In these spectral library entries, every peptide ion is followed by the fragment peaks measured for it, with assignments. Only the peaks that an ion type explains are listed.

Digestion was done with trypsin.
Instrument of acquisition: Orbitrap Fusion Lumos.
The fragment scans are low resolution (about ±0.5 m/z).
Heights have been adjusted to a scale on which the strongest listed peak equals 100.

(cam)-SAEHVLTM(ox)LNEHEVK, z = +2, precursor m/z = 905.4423
110.07 -- 61.3 "H immonium"
129.10 -- 10.6 "y1-H2O"
147.13 -- 12.3 "y1"
188.08 -- 15.6 "a2"
216.22 -- 18.8 "b2"
246.25 -- 14.8 "y2"
345.08 -- 10.8 "b3"
357.21 -- 16.4 "y3-H2O"
375.20 -- 10.1 "y3"
454.25 -- 19.8 "a4"
482.19 -- 100.0 "b4"
483.25 -- 41.4 "b4 13C"
512.28 -- 19.4 "y4"
553.28 -- 27.3 "a5"
581.30 -- 63.1 "b5"
641.39 -- 10.8 "y5"
694.47 -- 18.2 "b6"
777.40 -- 12.8 "b7-H2O"
868.50 -- 12.2 "y7"
1116.46 -- 9.1 "y9"
1229.73 -- 11.7 "y10"
Est. probability: 0.85

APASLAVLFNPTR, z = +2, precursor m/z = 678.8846
169.54 -- 46.1 "b2"
175.54 -- 8.1 "y1"
240.59 -- 19.0 "b3"
309.53 -- 20.7 "b4-H2O"
327.52 -- 18.1 "b4"
356.51 -- 15.7 "y3-NH3"
373.49 -- 17.1 "y3"
412.53 -- 20.1 "a5"
422.53 -- 15.7 "b5-H2O"
440.55 -- 22.1 "b5"
470.51 -- 9.0 "y4-NH3"
483.54 -- 5.9 "a6"
487.50 -- 16.4 "y4"
493.51 -- 6.1 "b6-H2O"
511.52 -- 12.4 "b6"
582.54 -- 2.9 "a7"
592.57 -- 2.9 "b7-H2O"
610.54 -- 5.0 "b7"
634.55 -- 45.8 "y5"
635.52 -- 4.1 "y5 13C"
643.62 -- 5.2 "y12++"
747.58 -- 63.5 "y6"
748.58 -- 7.6 "y6 13C"
846.61 -- 67.4 "y7"
847.60 -- 9.5 "y7 13C"
917.61 -- 100.0 "y8"
918.58 -- 15.1 "y8 13C"
1030.66 -- 31.8 "y9"
1031.64 -- 5.5 "y9 13C"
1117.66 -- 41.4 "y10"
1118.61 -- 8.4 "y10 13C"
1188.69 -- 31.3 "y11"
1189.68 -- 6.5 "y11 13C"
Est. probability: 0.99